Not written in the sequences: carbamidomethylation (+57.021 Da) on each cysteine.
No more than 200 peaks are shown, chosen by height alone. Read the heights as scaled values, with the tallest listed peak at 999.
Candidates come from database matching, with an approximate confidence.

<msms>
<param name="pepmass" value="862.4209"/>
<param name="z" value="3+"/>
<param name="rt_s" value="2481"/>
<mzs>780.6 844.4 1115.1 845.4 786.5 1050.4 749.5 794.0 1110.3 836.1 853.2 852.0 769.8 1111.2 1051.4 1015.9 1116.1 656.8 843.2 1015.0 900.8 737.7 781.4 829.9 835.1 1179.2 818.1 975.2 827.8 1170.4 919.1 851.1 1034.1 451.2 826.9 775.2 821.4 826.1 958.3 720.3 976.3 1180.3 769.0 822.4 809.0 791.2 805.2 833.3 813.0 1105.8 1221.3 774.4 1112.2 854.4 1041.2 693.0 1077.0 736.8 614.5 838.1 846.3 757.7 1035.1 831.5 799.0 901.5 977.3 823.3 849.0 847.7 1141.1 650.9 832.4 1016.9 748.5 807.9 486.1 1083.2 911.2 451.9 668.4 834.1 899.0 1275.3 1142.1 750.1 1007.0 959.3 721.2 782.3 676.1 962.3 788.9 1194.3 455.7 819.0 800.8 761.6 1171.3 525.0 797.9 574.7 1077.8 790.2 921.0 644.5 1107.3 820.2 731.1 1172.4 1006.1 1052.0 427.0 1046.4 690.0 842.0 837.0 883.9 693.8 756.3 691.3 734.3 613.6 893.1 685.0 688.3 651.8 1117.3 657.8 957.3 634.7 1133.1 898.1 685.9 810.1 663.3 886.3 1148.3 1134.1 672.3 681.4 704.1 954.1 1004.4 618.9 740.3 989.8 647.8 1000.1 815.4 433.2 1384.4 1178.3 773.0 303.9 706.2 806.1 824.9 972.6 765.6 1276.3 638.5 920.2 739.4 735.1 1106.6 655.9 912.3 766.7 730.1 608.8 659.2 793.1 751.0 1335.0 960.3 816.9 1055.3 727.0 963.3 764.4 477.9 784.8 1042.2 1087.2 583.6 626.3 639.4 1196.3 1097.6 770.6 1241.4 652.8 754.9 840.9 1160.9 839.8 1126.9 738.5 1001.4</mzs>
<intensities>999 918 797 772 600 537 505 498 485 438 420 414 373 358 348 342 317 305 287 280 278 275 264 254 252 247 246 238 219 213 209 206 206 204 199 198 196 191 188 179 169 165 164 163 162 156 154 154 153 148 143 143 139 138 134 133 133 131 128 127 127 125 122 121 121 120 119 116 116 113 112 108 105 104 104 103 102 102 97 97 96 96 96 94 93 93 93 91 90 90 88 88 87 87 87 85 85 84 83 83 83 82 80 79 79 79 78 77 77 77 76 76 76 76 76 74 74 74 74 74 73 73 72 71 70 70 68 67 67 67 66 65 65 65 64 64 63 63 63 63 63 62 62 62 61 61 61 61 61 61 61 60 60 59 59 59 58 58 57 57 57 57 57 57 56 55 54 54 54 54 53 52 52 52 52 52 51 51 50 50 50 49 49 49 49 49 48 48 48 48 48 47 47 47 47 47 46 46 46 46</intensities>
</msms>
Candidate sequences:
- DIQEANNVDISTLRDPQKDEER 99%
Modified residues: none | Calculated mass: 2584.2365 Da | Explained intensity: 13% | Stretches of unproven order: D1-I2, N7-D9, I10-T12, L13-D15, P16-D19, E20-R22
Peak identities:
- 433.2: y3
- 650.9: b12^2
- 786.5: y20^3
- 794.0: y13^2
- 901.5: y7
- 958.3: y16^2
- 1015.0: y17^2
- 1050.4: y18^2
- 1077.0: b19^2
- 1115.1: y19^2
- 1179.2: y20^2

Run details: Protein cleavage by trypsin. Precursor fragmentation: CID. The fragment scans are low resolution (about ±0.5 m/z).